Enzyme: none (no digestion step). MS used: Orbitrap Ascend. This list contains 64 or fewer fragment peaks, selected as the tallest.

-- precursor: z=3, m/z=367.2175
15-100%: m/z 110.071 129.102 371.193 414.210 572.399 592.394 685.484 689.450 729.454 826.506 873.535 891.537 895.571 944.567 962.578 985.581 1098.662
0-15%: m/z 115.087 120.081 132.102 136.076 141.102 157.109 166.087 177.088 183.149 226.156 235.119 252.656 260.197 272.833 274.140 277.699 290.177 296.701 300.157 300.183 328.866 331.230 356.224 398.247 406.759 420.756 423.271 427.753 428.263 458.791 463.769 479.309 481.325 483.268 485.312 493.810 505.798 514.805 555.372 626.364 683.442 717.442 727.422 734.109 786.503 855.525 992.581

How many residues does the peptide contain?
Residues: 10.

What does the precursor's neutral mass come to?
Result 1098.631 Da; calc: (m/z − 1.00728) × 3.

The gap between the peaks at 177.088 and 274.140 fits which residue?
The separation is 97.052, consistent with proline (P) at residue mass 97.053.

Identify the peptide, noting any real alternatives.
#1 HPIRPKPPSA (0.99)

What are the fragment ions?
{"177.09": "y2", "274.14": "y3", "371.19": "y4", "962.58": "y9", "235.12": "b2", "252.66": "b4++", "729.45": "b6", "826.51": "b7", "505.80": "b9++", "944.57": "y9-H2O", "356.22": "b6-H2O++", "992.58": "b9-H2O", "479.31": "int. RPKP", "592.39": "int. PIRPK", "689.45": "int. PIRPKP", "110.07": "immonium H"}

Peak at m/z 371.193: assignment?
You are looking at y4 at m/z 371.193, which corresponds to the last 4 residues (PPSA), charge 1+.

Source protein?
Pre-mRNA-processing factor 19 (PRPF19, Q9UMS4), residues 59 to 68.

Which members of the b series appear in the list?
b2, b4, b6, b7 and b9.

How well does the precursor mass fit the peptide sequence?
The m/z should be 367.2172 in theory, so the error is +0.8 ppm.